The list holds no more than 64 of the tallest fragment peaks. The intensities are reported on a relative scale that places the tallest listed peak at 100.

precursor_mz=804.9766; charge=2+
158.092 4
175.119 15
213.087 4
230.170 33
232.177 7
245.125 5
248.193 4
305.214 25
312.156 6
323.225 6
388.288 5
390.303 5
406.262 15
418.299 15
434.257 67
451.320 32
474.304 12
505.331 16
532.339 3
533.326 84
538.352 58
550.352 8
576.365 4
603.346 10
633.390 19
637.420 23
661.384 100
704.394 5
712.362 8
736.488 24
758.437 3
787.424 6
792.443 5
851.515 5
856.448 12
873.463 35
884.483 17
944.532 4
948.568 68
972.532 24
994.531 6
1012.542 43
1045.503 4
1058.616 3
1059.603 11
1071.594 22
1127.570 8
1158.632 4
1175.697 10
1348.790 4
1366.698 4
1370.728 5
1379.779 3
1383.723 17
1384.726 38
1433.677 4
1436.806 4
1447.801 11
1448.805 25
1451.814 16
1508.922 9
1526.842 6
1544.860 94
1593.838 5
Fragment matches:
  451.320 y1
  538.352 y2
  637.420 y3
  736.488 y4
  851.515 y5
  948.568 y6
  1175.697 y8
  434.257 b1
  533.326 b2
  661.384 b3
  758.437 b4
  873.463 b5
  972.532 b6
  1071.594 b7
  1158.632 b8
  1058.616 y7-H2O
  1059.603 y7-NH3
  406.262 a1
  505.331 a2
  633.390 a3
  944.532 a6
  213.087 internal PD
  312.156 internal PDV
  305.214 intact tag
Proposed sequence: [+304.2071]-EVQPDVVSK[+304.2071] (very strong, 99%)
Precursor error: +0.4 ppm
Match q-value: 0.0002
Protein match: Lipoyl synthase, mitochondrial (Lias, Q99M04)
Protein's organism: Mus musculus
Order not shown by the fragments: none

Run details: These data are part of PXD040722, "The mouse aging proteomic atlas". The origin of the sample is Mus musculus. Proteolysis: trypsin. Acquisition was done on Orbitrap Fusion Lumos.